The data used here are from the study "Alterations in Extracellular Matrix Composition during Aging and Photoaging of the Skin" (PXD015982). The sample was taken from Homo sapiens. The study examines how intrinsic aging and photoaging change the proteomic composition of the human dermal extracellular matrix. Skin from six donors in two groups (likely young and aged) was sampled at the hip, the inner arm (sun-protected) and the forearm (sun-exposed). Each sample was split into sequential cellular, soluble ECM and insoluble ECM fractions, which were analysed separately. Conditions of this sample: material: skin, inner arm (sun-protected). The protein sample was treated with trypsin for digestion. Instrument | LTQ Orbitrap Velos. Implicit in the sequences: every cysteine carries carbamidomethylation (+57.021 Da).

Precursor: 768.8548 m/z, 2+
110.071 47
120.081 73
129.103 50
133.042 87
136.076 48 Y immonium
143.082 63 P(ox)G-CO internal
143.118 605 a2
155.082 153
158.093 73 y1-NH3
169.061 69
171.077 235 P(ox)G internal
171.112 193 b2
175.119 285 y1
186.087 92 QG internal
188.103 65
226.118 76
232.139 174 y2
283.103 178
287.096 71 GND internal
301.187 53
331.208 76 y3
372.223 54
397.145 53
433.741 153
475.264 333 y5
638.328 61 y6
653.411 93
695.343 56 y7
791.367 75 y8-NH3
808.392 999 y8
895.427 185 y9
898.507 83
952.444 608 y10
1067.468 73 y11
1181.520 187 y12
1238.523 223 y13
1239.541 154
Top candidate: GLQGNDGSP(ox)GYGSVGR (probable, 90%)
Modified residues: oxidation on P9; Elemental formula: C62H97N21O25; Theoretical neutral mass: 1535.6964 Da; Matched intensity: 77%; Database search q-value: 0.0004; Source protein: Collagen alpha-6(VI) chain (COL6A6, A6NMZ7); Location: 1645-1660; Taxon: Homo sapiens; Stretches of unproven order: G1-L2, G12-S13